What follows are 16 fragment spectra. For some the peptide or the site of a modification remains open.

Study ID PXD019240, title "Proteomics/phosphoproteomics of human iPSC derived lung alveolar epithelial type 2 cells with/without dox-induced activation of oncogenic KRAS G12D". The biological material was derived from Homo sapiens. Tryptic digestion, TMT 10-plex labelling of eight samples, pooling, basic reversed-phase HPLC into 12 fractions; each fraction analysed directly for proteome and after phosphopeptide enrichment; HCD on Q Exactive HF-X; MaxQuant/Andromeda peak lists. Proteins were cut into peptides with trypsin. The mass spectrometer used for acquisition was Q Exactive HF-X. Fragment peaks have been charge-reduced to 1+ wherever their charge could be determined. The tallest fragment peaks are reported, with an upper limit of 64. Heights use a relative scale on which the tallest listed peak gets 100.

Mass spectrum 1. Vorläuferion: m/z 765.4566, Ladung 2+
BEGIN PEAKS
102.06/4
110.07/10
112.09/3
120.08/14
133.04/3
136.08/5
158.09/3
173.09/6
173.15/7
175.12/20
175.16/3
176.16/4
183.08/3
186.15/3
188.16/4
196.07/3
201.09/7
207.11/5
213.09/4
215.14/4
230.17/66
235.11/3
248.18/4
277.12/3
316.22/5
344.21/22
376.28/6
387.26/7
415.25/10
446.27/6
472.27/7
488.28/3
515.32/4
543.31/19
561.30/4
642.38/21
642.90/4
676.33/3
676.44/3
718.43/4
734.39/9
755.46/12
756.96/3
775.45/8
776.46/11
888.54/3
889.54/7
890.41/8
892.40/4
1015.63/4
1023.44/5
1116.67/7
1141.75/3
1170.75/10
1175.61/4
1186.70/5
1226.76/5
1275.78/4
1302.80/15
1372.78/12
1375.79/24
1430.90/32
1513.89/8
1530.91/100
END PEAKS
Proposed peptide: [TMT6plex]-NAGAVIGK[Succinyl]GGK[TMT6plex] (confidence 90%)
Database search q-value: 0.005; Protein: Heterogeneous nuclear ribonucleoprotein K (HNRNPK, P61978); Position in protein: 53-63
Interpreted peaks: tag ion at 230.17; a(1) at 316.22; b(1) at 344.21; y(1) at 376.28; a(2) at 387.26; b(2) at 415.25; b(3) at 472.27; a(4) at 515.32; b(4) at 543.31; b(5) at 642.38; y(4) at 718.43; b(6) at 755.46; y(5) at 775.45; y(6) at 888.54; y(10) at 1186.70

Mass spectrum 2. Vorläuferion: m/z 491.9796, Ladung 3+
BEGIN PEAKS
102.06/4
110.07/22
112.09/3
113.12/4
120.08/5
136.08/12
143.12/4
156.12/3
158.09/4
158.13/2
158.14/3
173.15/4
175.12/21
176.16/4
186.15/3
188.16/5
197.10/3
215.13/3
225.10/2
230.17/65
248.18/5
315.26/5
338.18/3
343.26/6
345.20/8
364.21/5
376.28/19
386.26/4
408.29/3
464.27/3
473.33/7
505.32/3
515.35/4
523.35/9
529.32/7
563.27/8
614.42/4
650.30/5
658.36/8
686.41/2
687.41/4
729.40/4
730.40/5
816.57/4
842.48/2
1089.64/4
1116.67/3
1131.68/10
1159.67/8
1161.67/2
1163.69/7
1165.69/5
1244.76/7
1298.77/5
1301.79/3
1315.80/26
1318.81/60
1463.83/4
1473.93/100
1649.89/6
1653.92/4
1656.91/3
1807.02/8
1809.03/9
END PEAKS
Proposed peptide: [TMT6plex]-IGEEAIVK[TMT6plex]R with an M+1 precursor (confidence 90%)
Protein: Zinc finger and BTB domain-containing protein 4 (ZBTB4, Q9P1Z0); Position in protein: 608-616
Interpreted peaks: E immonium at 102.06; R-NH3 immonium at 112.09; y(1)-NH3 at 158.09; y(1) at 175.12; tag ion at 230.17; a(1) at 315.26; b(1) at 343.26; y(5)^2+ at 408.29; y(2)-NH3 at 515.35; b(3) at 529.32; y(3)-NH3 at 614.42; b(4) at 658.36; b(5) at 729.40; b(5) M+1 at 730.40; b(6) at 842.48

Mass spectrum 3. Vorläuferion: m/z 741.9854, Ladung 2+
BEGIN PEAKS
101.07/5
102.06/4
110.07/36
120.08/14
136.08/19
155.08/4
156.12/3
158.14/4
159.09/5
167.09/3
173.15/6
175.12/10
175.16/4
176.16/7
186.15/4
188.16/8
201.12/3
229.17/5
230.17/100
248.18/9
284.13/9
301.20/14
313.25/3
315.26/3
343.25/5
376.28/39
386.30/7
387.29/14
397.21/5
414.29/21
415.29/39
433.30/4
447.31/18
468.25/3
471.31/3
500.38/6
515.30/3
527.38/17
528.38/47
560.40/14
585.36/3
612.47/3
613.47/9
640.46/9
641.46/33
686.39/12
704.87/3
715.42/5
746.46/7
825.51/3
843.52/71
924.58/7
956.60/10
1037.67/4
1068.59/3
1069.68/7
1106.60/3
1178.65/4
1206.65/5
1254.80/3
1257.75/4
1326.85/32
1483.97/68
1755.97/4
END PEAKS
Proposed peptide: unassigned

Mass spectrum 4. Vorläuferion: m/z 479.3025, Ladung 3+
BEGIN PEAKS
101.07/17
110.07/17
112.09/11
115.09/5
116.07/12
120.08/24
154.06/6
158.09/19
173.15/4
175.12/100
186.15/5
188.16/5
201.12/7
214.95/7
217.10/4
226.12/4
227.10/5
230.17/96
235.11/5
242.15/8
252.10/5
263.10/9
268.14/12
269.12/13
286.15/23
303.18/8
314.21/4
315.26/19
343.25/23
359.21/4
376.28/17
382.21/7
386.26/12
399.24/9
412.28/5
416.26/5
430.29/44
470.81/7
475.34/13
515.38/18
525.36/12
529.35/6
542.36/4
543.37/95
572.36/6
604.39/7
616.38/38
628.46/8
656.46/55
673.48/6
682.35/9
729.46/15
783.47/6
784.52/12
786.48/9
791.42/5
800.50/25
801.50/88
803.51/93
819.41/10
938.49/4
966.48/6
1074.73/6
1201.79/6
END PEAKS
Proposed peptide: FDVK[TMT6plex]IEVK[TMT6plex] (confidence 65%) or [TMT6plex]-LSSVMTIVK[TMT6plex] (confidence 10%)
The fragments do not clearly separate these candidates.
Interpreted peaks under the best match: F immonium at 120.08; tag ion at 230.17; a(2) at 235.11; b(2) at 263.10; y(1) at 376.28; y(2) at 475.34; y(3) at 604.39; y(5) at 1074.73

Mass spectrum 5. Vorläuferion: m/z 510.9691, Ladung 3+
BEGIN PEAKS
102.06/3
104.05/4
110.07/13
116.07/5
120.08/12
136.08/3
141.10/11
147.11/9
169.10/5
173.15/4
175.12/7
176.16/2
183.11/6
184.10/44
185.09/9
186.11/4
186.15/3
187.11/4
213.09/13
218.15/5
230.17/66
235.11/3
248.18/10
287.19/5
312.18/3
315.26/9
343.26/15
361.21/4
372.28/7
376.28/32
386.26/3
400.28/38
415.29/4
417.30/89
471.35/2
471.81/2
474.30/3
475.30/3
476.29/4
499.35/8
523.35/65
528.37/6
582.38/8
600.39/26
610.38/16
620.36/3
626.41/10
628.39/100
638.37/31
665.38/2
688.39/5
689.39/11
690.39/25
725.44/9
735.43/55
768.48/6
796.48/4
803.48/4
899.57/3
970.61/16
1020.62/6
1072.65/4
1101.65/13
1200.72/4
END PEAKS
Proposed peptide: [TMT6plex]-IGK[Succinyl]PAPDFK[TMT6plex] (confidence 90%)
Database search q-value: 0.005; Protein: Peroxiredoxin-2 (PRDX2, P32119); Position in protein: 8-16
Interpreted peaks: F immonium at 120.08; PA-CO internal at 141.10; PA internal at 169.10; PD-CO internal at 185.09; PD internal at 213.09; tag ion at 230.17; a(1) at 315.26; b(1) at 343.26; a(2) at 372.28; y(1) at 376.28; b(2) at 400.28; y(2) at 523.35; a(3) at 600.39; b(3)-H2O at 610.38; y(3)-H2O at 620.36; b(3) at 628.39; y(3) at 638.37; b(4) at 725.44; y(4) at 735.43; a(5) at 768.48; b(5) at 796.48

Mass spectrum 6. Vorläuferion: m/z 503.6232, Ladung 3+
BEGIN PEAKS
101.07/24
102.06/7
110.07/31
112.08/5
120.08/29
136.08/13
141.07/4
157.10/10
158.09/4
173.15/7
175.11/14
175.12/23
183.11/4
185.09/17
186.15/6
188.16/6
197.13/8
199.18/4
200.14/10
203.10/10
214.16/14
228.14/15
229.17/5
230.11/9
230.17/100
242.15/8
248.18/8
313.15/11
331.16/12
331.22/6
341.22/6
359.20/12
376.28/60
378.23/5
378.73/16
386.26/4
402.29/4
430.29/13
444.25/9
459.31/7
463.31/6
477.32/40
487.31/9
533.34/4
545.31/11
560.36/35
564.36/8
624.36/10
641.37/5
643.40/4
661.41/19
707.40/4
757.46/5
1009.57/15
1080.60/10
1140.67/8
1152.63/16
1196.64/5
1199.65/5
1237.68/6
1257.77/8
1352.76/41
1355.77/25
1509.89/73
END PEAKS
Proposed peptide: TTQIINITM[Oxidation]TK[TMT6plex] (confidence 99%)
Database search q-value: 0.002; Protein: Nuclear mitotic apparatus protein 1 (NUMA1, Q14980); Position in protein: 1811-1821
Interpreted peaks: Q immonium at 101.07; a(2) at 175.11; b(2)-H2O at 185.09; b(2) at 203.10; tag ion at 230.17; b(3)-H2O at 313.15; b(3) at 331.16; IIN internal at 341.22; y(1) at 376.28; b(4) at 444.25; y(2)-H2O at 459.31; y(2) at 477.32; y(3)-CH4SO at 560.36; y(3) at 624.36; y(4)-CH4SO at 661.41; y(4)-H2O at 707.40

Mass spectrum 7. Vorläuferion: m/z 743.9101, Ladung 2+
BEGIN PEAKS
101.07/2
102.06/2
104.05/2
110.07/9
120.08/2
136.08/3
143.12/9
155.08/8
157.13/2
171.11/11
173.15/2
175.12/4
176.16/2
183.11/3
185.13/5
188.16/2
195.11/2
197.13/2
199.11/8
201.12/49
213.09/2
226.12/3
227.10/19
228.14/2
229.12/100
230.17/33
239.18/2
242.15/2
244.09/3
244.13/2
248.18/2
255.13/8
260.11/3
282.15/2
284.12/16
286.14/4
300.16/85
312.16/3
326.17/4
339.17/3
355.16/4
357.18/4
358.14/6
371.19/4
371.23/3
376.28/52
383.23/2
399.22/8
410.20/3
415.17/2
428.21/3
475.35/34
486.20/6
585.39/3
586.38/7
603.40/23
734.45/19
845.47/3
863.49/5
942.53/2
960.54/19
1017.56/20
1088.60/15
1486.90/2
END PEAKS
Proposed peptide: DLAVAGPEMQVK[TMT6plex] (confidence 99%)
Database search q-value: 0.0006; Protein: Major vault protein (MVP, Q14764); Position in protein: 809-820
Interpreted peaks: Q immonium at 101.07; E immonium at 102.06; M immonium at 104.05; AV-CO internal at 143.12; GP internal at 155.08; LA-CO internal at 157.13; AV internal at 171.11; LA internal at 185.13; PE-CO internal at 199.11; a(2) at 201.12; AGP internal at 226.12; PE internal at 227.10; QV internal at 228.14; b(2) at 229.12; tag ion at 230.17; AVA internal at 242.15; MQ internal at 260.11; b(3)-H2O at 282.15; GPE internal at 284.12; b(3) at 300.16; AGPE internal at 355.16; PEM internal at 358.14; a(4) at 371.23; y(1) at 376.28; b(4) at 399.22; GPEM internal at 415.17; y(2) at 475.35; PEMQ internal at 486.20; y(3)-H2O at 585.39; y(3)-NH3 at 586.38; y(3) at 603.40; y(4) at 734.45; y(5)-H2O at 845.47; y(5) at 863.49; y(6)-H2O at 942.53; y(6) at 960.54; y(7) at 1017.56; y(8) at 1088.60

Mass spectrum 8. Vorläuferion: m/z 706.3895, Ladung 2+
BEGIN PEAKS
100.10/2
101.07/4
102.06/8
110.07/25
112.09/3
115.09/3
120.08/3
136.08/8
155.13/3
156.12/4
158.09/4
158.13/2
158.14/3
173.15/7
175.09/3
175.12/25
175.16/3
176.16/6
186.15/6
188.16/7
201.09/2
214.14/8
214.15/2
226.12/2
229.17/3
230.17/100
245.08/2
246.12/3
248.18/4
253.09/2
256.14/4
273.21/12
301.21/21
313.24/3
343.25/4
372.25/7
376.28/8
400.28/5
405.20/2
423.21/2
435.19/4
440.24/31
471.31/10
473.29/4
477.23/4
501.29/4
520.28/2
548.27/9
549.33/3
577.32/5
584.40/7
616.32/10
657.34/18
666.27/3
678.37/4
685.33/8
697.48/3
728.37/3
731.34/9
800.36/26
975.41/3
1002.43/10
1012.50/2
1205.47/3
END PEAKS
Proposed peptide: [TMT6plex]-AVAILC[Carbamidomethyl]N[Deamidated]HQR (confidence 99%)
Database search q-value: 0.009; Protein: DNA topoisomerase 1 (TOP1, P11387); Position in protein: 625-634
Interpreted peaks: Q immonium at 101.07; H immonium at 110.07; R-NH3 immonium at 112.09; y(1)-NH3 at 158.09; y(1) at 175.12; tag ion at 230.17; a(1) at 273.21; b(1) at 301.21; b(2) at 400.28; y(3)-NH3 at 423.21; y(3) at 440.24; b(3) at 471.31; b(4) at 584.40; b(5) at 697.48; y(8) at 1012.50

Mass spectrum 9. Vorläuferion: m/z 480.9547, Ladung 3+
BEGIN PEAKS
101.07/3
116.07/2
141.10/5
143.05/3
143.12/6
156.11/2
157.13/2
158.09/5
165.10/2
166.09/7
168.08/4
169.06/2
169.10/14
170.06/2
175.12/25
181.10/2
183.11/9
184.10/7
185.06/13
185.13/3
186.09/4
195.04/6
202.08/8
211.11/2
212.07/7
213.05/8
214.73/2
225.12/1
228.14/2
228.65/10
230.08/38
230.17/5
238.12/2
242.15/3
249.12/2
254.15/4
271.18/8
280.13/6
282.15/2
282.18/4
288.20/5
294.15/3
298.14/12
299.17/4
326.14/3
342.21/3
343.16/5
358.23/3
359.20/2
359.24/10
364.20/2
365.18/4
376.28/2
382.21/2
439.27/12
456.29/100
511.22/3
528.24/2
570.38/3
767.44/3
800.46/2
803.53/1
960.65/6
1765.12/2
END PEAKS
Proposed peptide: unidentified

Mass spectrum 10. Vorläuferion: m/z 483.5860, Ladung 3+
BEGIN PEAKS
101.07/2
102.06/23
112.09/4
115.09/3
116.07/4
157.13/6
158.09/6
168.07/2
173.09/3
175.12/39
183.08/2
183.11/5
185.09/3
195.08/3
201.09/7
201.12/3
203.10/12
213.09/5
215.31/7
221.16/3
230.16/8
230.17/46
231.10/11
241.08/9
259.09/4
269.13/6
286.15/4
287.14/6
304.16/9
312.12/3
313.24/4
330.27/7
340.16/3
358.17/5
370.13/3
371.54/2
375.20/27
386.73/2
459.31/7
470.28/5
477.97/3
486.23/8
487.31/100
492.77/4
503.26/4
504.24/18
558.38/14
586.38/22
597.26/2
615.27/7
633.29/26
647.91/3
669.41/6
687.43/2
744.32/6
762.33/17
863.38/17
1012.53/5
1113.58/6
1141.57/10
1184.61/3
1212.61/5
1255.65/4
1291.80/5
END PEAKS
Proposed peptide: K[TMT6plex]EVTEEEAER (confidence 75%) or [TMT6plex]-KEVTEEEAER (confidence 20%)
Positional isomers that this scan does not fully resolve.
Protein: Centrosomal protein of 131 kDa (CEP131, Q9UPN4); Position in protein: 254-263
Interpreted peaks under the best match: E immonium at 102.06; R-NH3 immonium at 112.09; y(1)-NH3 at 158.09; EA-CO internal at 173.09; y(1) at 175.12; EA-H2O internal at 183.08; VT-H2O internal at 183.11; EA internal at 201.09; VT internal at 201.12; TE-CO internal at 203.10; TE-H2O internal at 213.09; tag ion at 230.17; TE internal at 231.10; EE-H2O internal at 241.08; EE internal at 259.09; y(2)-H2O at 286.15; y(2)-NH3 at 287.14; y(2) at 304.16; a(1) at 330.27; y(3)-NH3 at 358.17; y(3) at 375.20; a(2) at 459.31; b(2)-NH3 at 470.28; y(4)-H2O at 486.23; b(2) at 487.31; y(4) at 504.24; a(3) at 558.38; b(3) at 586.38; y(5)-H2O at 615.27; y(5) at 633.29; b(4)-H2O at 669.41; b(4) at 687.43; y(6)-H2O at 744.32; y(6) at 762.33; y(7) at 863.38

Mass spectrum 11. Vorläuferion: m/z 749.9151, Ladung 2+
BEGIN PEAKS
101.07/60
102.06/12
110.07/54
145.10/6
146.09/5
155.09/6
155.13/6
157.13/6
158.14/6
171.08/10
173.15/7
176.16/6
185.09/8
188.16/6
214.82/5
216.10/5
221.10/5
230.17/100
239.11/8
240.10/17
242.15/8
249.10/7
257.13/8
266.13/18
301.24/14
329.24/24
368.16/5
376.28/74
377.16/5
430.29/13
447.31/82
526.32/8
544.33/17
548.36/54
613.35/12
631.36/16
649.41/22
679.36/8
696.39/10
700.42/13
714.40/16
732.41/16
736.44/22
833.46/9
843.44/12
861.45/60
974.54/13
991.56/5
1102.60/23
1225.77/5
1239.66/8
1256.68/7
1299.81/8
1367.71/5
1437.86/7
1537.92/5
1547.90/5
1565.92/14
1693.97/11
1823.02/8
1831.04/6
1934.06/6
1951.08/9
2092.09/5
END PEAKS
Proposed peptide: [TMT6plex]-VTNSTELQHQL (confidence 90%)
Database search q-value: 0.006; Protein: Early endosome antigen 1 (EEA1, Q15075); Position in protein: 473-483; Cleavage: one end was not made by the enzyme
Interpreted peaks: Q immonium at 101.07; E immonium at 102.06; H immonium at 110.07; tag ion at 230.17; y(2)-H2O at 242.15; a(1) at 301.24; b(1) at 329.24; b(2) at 430.29; b(3)-H2O at 526.32; b(3) at 544.33; b(4)-H2O at 613.35; b(4) at 631.36; b(5)-H2O at 714.40; b(5) at 732.41; a(6) at 833.46; b(6)-H2O at 843.44; b(6) at 861.45; b(7) at 974.54; b(8) at 1102.60; b(9) at 1239.66; b(10) at 1367.71

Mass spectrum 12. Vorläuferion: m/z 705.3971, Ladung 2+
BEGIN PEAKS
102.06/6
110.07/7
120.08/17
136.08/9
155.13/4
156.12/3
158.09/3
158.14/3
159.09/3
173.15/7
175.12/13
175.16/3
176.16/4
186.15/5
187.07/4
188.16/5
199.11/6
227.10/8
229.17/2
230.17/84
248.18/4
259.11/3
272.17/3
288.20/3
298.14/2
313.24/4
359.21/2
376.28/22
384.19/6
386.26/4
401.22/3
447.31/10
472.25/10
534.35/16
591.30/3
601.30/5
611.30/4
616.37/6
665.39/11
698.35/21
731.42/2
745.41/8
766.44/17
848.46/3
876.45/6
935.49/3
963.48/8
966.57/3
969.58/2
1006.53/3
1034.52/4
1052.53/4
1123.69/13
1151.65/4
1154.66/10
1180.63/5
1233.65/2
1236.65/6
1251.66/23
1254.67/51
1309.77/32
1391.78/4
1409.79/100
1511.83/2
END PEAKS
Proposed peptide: [TMT6plex]-WK[Succinyl]TMSAK[TMT6plex] (confidence 90%)
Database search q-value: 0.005
Interpreted peaks: W immonium at 159.09; tag ion at 230.17; y(1) at 376.28; y(2) at 447.31; y(3) at 534.35; a(2) at 616.37; y(4) at 665.39; b(3) at 745.41; y(5) at 766.44; a(4) at 848.46; b(4) at 876.45; a(5) at 935.49; b(5) at 963.48; a(6) at 1006.53; b(6) at 1034.52; prec at 1409.79

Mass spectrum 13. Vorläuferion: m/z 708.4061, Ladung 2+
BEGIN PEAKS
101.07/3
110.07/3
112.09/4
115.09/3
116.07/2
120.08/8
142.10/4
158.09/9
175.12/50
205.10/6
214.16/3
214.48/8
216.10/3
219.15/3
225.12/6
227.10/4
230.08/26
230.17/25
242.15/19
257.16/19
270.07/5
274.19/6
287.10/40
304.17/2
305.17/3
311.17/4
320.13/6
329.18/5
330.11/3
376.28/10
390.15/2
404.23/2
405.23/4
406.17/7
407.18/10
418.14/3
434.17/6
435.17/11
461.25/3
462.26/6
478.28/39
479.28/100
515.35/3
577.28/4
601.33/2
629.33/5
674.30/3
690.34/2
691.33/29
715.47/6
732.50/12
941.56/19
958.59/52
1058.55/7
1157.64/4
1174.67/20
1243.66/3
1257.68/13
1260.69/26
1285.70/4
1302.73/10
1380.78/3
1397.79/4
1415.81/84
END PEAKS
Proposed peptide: LQSEPESIRK[TMT6plex] (confidence 99%)
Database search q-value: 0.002; Protein: Clathrin light chain A (CLTA, P09496); Position in protein: 103-112
Interpreted peaks: Q immonium at 101.07; R-NH3 immonium at 112.09; a(2) at 214.16; b(2)-NH3 at 225.12; tag ion at 230.17; b(2) at 242.15; b(3)-H2O at 311.17; b(3) at 329.18; y(1) at 376.28; y(2)-NH3 at 515.35; y(4)-NH3 at 715.47; y(4) at 732.50; y(6)-NH3 at 941.56; y(6) at 958.59; y(8)-NH3 at 1157.64; y(8) at 1174.67; y(9)-NH3 at 1285.70; y(9) at 1302.73; prec at 1415.81

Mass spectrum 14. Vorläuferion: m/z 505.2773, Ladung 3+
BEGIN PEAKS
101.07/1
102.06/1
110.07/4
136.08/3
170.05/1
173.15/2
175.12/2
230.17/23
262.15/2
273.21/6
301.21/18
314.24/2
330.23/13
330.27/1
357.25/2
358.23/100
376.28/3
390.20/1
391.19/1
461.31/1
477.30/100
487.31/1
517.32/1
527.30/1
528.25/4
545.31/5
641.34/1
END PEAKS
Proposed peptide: [TMT6plex]-SK[Succinyl]LSQLHESR (confidence 40%)
Interpreted peaks: Q immonium at 101.07; E immonium at 102.06; H immonium at 110.07; y(1) at 175.12; tag ion at 230.17; y(2) at 262.15; y(3) at 391.19; a(2) at 517.32; b(2)-H2O at 527.30; y(4) at 528.25; b(2) at 545.31; y(5) at 641.34

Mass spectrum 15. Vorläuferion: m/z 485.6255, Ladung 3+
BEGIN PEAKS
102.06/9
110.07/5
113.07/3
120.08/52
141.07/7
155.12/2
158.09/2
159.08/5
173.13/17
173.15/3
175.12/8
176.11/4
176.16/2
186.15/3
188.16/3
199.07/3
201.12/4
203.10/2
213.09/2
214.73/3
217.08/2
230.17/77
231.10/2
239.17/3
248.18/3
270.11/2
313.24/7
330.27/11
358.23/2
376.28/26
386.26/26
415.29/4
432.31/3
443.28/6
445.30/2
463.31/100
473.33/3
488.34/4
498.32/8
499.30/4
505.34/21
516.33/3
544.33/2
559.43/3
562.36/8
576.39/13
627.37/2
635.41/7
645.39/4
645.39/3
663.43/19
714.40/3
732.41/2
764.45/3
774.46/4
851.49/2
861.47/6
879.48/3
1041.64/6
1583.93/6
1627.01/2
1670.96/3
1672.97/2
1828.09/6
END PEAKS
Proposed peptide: FK[TMT6plex]GTESISK[TMT6plex] (confidence 99%)
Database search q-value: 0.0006; Protein: Peptidyl-prolyl cis-trans isomerase FKBP3 (FKBP3, Q00688); Position in protein: 72-80
Interpreted peaks: E immonium at 102.06; F immonium at 120.08; GT-H2O internal at 141.07; GT internal at 159.08; SI-CO internal at 173.13; ES-H2O internal at 199.07; SI internal at 201.12; TE-CO internal at 203.10; TE-H2O internal at 213.09; ES internal at 217.08; tag ion at 230.17; TE internal at 231.10; y(1) at 376.28; K[TMT6plex]G internal at 415.29; y(2)-H2O at 445.30; y(2) at 463.31; K[TMT6plex]GT-H2O internal at 498.32; b(2) at 505.34; K[TMT6plex]GT internal at 516.33; b(3) at 562.36; y(3) at 576.39; b(4)-H2O at 645.39; y(4) at 663.43; y(5)-H2O at 774.46; a(6) at 851.49; b(6)-H2O at 861.47; b(6) at 879.48

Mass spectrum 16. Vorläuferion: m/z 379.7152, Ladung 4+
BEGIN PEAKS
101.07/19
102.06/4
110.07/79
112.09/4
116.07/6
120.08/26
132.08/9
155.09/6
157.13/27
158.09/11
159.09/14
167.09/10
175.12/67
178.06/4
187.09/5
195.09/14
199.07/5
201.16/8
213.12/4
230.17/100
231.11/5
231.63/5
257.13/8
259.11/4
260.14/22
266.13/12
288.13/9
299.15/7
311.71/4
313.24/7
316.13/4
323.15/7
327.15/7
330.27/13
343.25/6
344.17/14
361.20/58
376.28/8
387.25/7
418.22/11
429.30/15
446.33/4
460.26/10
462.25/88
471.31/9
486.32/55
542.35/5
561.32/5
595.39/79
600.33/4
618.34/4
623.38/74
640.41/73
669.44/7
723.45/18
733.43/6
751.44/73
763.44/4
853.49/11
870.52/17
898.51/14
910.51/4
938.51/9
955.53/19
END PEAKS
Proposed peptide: K[TMT6plex]AGHQFGVTWR (confidence 95%)
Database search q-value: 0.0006; Protein: Small ribosomal subunit protein mS39 (PTCD3, Q96EY7); Position in protein: 229-239
Interpreted peaks: Q immonium at 101.07; H immonium at 110.07; R-NH3 immonium at 112.09; F immonium at 120.08; y(1)-NH3 at 158.09; W immonium at 159.09; GH-CO internal at 167.09; y(1) at 175.12; GH internal at 195.09; tag ion at 230.17; y(3)^2+ at 231.63; TW-CO internal at 260.14; HQ internal at 266.13; TW internal at 288.13; GHQ internal at 323.15; a(1) at 330.27; y(2) at 361.20; b(2) at 429.30; y(3) at 462.25; b(3) at 486.32; y(4) at 561.32; a(4) at 595.39; y(5)-H2O at 600.33; y(5) at 618.34; b(4) at 623.38; a(5) at 723.45; b(5)-H2O at 733.43; b(5) at 751.44; a(6) at 870.52; b(6) at 898.51; b(7)-NH3 at 938.51; b(7) at 955.53